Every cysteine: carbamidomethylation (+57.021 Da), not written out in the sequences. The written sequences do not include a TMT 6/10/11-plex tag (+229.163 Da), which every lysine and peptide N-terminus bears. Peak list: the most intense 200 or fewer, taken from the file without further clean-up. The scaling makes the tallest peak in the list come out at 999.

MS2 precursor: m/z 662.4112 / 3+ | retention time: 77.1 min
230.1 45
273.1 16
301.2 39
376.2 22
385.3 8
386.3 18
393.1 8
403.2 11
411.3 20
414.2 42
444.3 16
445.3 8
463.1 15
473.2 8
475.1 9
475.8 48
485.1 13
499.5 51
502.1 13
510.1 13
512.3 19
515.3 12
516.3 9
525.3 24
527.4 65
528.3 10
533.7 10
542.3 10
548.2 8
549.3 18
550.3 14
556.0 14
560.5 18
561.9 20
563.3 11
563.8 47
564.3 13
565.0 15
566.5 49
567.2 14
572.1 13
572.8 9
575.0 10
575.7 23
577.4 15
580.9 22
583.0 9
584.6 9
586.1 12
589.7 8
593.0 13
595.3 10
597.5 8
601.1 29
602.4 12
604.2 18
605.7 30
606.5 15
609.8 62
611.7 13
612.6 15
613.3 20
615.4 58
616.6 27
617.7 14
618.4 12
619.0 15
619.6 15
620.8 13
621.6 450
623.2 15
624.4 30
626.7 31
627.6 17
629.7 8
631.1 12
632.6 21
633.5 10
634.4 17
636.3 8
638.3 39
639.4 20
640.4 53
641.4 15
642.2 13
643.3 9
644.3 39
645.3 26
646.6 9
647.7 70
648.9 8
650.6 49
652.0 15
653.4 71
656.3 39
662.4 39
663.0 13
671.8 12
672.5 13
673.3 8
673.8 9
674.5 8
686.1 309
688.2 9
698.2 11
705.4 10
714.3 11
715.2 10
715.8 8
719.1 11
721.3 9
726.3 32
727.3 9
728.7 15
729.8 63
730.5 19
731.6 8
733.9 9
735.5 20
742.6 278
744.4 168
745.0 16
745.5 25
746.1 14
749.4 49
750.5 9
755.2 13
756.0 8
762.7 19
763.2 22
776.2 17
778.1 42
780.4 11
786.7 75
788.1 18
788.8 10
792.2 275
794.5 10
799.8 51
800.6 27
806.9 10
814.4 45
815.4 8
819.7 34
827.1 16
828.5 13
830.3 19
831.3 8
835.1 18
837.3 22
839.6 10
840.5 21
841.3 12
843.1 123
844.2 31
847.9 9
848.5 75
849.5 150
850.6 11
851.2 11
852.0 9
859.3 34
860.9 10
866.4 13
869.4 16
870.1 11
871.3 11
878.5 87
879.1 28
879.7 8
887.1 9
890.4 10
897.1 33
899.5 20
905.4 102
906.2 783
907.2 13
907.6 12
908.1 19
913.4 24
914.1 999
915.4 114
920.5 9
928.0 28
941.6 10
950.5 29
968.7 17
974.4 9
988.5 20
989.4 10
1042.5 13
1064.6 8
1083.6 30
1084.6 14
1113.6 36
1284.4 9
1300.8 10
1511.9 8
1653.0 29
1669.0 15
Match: ALLLKEDEIVIDR, 0.99
Elemental formula: C84[13C]8H159N19[15N]2O26
Intensity explained: 39%
Cleavages seen: 11 of 12
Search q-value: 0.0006
Organism: Escherichia coli
Order taken from the database: K5-E6
Explained peaks: 615.4 = y5+, 744.4 = y6+, 859.3 = y7+, 729.8 = y10++, 786.7 = y11++, 843.1 = y12++, 301.2 = b1+, 414.2 = b2+, 527.4 = b3+, 640.4 = b4+, 621.6 = b7++, 686.1 = b8++, 742.6 = b9++, 792.2 = b10++, 848.5 = b11++, 906.2 = b12++, 528.3 = b3+ isotope, 616.6 = y5+ isotope, 641.4 = b4+ isotope

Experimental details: Organism(s): Escherichia coli. Sample conditions: strain: DH5-alpha; material: cell lysate digest; medium: LB broth. enzyme=trypsin. Note that the data were acquired on Orbitrap Fusion with CID fragmentation. MS2 resolution: low (0.5 m/z tolerance).